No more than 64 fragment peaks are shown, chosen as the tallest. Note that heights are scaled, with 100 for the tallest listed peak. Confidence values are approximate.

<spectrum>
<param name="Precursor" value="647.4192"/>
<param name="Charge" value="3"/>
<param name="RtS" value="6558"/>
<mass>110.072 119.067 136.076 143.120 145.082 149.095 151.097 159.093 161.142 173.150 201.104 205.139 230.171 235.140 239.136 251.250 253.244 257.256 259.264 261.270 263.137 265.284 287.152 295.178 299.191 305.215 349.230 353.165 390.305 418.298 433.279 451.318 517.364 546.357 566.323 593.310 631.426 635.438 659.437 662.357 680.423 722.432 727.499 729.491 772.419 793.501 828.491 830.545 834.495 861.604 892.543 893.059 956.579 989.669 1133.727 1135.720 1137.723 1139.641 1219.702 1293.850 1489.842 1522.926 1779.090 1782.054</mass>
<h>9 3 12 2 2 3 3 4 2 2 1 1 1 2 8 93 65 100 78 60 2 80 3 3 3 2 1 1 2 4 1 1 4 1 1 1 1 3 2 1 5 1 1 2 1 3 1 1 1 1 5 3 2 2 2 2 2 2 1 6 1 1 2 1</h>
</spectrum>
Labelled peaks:
136.08 → imm. Y
680.42 → b(3)
517.36 → b(2)
418.30 → b(1)
793.50 → b(4)
305.22 → whole tag
956.58 → b(5)
390.31 → a(1)
451.32 → y(1)
1522.93 → y(7)
Candidates:
1. [TMTpro]-IVYLYTK[TMTpro]K[TMTpro] - 0.90
Precursor error: +1.5 ppm
Intensity explained: 6%
Bond coverage: 6 of 7
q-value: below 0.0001
Stretches of unproven order: T6-K7

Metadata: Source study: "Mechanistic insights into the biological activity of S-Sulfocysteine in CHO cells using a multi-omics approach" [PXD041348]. Sample origin: Cricetulus griseus. The sample: run type: fraction series; strain: CHO-K1 GS; material: cells; extract: tryptic peptides, high pH reversed-phase fraction; fraction: fraction 4. Digested with trypsin. Instrument used: timsTOF Pro.